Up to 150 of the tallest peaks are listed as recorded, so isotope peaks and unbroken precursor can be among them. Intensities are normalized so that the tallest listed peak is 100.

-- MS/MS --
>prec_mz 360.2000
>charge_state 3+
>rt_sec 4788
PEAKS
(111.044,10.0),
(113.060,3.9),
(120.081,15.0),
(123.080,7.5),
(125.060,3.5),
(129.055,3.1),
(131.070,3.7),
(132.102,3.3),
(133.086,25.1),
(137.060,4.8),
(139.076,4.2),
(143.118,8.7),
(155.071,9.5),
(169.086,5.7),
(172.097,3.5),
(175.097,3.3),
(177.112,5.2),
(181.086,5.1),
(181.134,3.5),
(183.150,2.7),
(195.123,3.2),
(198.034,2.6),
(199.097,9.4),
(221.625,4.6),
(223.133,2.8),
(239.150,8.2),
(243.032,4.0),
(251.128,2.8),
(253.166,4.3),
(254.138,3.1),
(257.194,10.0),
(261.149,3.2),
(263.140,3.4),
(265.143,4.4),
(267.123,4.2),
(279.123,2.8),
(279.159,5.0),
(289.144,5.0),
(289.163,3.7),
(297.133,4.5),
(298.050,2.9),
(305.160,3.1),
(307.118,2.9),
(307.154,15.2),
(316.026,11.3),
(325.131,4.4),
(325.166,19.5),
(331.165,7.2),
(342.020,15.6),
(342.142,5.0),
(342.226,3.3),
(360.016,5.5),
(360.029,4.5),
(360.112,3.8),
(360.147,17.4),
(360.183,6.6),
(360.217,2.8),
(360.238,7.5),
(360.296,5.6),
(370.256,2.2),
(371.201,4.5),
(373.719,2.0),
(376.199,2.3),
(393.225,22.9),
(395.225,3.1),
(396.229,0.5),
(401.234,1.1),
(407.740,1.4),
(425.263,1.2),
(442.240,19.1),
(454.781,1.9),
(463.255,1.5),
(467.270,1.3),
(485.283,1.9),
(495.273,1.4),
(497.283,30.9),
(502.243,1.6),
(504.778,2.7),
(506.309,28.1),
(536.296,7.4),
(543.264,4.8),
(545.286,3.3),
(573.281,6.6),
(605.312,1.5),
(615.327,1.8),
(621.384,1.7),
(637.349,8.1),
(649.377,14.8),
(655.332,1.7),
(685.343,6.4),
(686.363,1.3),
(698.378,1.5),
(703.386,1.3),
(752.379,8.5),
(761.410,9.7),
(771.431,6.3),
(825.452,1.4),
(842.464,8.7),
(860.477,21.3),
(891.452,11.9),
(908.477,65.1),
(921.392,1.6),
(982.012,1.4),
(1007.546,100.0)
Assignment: AVRDMLRAF (0.99)
PTMs: none
Formula: C47H79N15O12S
Calculated mass: 1077.5753 Da
Matched intensity: 41%
Backbone bonds with an ion: 7 of 8
Neutral mass: 1077.578 Da
Residues the ladder does not order: A8-F9
What each peak is:
m/z 120.081: immonium F
m/z 143.118: a2
m/z 221.625: b4++
m/z 371.201: int. VRD
m/z 376.199: y3-NH3
m/z 393.225: y3
m/z 401.234: int. MLR
m/z 442.240: b4
m/z 495.273: y8-H2O++
m/z 502.243: int. VRDM
m/z 506.309: y4
m/z 545.286: a5
m/z 573.281: b5
m/z 637.349: y5
m/z 686.363: b6
m/z 752.379: y6
m/z 842.464: b7
m/z 891.452: y7-NH3
m/z 908.477: y7
m/z 1007.546: y8

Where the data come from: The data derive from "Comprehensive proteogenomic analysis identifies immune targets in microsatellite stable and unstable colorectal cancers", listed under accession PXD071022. The sample was taken from Homo sapiens. Sample conditions: material: primary tumor tissue (colon); clinical group: colorectal adenocarcinoma; extract: HLA class I peptides (W6/32 immunoprecipitation). No protease was used to prepare these peptides. The mass spectrometer used for acquisition was Orbitrap Ascend.